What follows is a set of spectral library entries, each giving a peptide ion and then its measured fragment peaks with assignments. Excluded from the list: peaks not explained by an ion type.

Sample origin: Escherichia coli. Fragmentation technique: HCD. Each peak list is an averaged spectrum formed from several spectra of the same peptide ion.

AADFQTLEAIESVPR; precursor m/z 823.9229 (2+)
  {101.071, 15} [imm. Q]
  {115.087, 16} [a2]
  {120.081, 54} [imm. F]
  {143.081, 26} [b2]
  {169.133, 12} [internal-VP-CO]
  {175.119, 25} [y1]
  {197.128, 15} [internal-VP]
  {215.139, 11} [internal-TL]
  {235.108, 33} [internal-DF-CO]
  {255.145, 15} [y2-NH3]
  {258.108, 87} [b3]
  {263.103, 12} [internal-DF]
  {272.172, 61} [y2]
  {276.134, 22} [internal-FQ]
  {371.240, 13} [y3]
  {377.181, 32} [a4]
  {391.159, 11} [internal-DFQ]
  {405.176, 15} [b4]
  {458.272, 34} [y4]
  {533.233, 11} [b5]
  {587.315, 42} [y5]
  {616.271, 10} [b6-H2O]
  {634.279, 10} [b6]
  {700.400, 34} [y6]
  {771.436, 65} [y7]
  {882.467, 9} [y8-H2O]
  {900.477, 93} [y8]
  {1013.562, 64} [y9]
  {1114.610, 100} [y10]
  {1224.654, 9} [y11-H2O]
  {1225.647, 16} [y11-NH3]
  {1242.669, 34} [y11]
Estimated confidence: firm

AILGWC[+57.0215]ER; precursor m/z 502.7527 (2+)
  {84.045, 4} [imm. E-H2O]
  {86.097, 100} [imm. L/I]
  {157.133, 61} [a2]
  {159.092, 6} [imm. W]
  {171.113, 6} [internal-LG]
  {175.119, 10} [y1]
  {185.128, 26} [b2]
  {464.192, 6} [y3]
  {650.271, 8} [y4]
  {707.292, 27} [y5]
  {820.376, 14} [y6]
Estimated confidence: firm

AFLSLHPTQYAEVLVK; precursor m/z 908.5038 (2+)
  {129.103, 77} [y1-H2O]
  {130.086, 16} [y1-NH3]
  {136.076, 56} [imm. Y]
  {147.113, 65} [y1]
  {191.118, 35} [a2]
  {201.088, 17} [internal-AE]
  {219.114, 64} [b2]
  {246.181, 47} [y2]
  {359.264, 16} [y3]
  {401.218, 45} [b4-H2O]
  {579.805, 26} [b10++]
  {641.378, 37} [y6-NH3]
  {669.383, 53} [b6]
  {690.315, 31} [internal-PTQYAE]
  {995.534, 24} [b9]
  {1147.645, 100} [y10]
  {1158.592, 17} [b10]
  {1358.677, 59} [b12]
  {1457.751, 41} [b13]
Estimated confidence: firm

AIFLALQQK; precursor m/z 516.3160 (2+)
  {84.045, 5} [imm. Q-NH3]
  {84.082, 9} [imm. K-NH3]
  {86.097, 100} [imm. L/I]
  {101.072, 8} [imm. Q]
  {120.081, 52} [imm. F]
  {129.103, 15} [y1-H2O]
  {130.087, 7} [y1-NH3]
  {147.113, 14} [y1]
  {157.134, 62} [a2]
  {242.151, 5} [internal-LQ]
  {258.146, 6} [y2-NH3]
  {275.173, 6} [y2]
  {332.198, 16} [b3]
  {385.221, 6} [y3-H2O]
  {386.205, 7} [y3-NH3]
  {403.233, 6} [y3]
  {587.355, 25} [y5]
  {700.445, 12} [y6]
  {847.505, 17} [y7]
Estimated confidence: firm

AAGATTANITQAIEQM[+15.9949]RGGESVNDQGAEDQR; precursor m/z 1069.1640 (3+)
  {115.087, 12} [a2]
  {143.082, 17} [b2]
  {243.146, 31} [a4]
  {271.140, 33} [b4]
  {303.178, 86} [y2]
  {354.178, 27} [b5-H2O]
  {372.188, 21} [b5]
  {455.225, 26} [b6-H2O]
  {473.236, 11} [b6]
  {526.262, 22} [b7-H2O]
  {658.317, 10} [b8]
  {753.392, 11} [b9-H2O]
  {754.378, 11} [b9-NH3]
  {771.400, 20} [b9]
  {803.363, 35} [y7]
  {946.915, 17} [y17++]
  {1011.430, 37} [y18++]
  {1032.437, 11} [y9]
  {1071.503, 14} [y20-CH4SO++]
  {1103.496, 33} [y20++]
  {1167.529, 26} [y21++]
  {1186.051, 32} [y22-CH4SO++]
  {1218.051, 100} [y22++]
  {1274.591, 29} [y23++]
  {1299.610, 17} [y24-CH4SO++]
  {1331.608, 54} [y24++]
  {1335.130, 14} [y25-CH4SO++]
  {1367.126, 42} [y25++]
  {1385.653, 15} [b28-H2O++]
  {1417.656, 46} [y26++]
  {1468.185, 34} [y27++]
Estimated confidence: firm